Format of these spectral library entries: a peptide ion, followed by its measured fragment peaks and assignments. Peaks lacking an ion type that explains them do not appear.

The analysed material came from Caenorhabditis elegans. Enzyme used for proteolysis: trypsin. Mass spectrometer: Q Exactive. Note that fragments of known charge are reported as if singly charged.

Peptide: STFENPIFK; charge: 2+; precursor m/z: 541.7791
147.11 37 (y1)
161.09 73 (a2)
183.15 24 (int PI-CO)
211.14 66 (int PI)
249.12 83 (int TF)
294.18 32 (y2)
504.32 57 (y4)
618.36 33 (y5)
747.40 100 (y6)
894.47 65 (y7)
Estimated probability: 0.99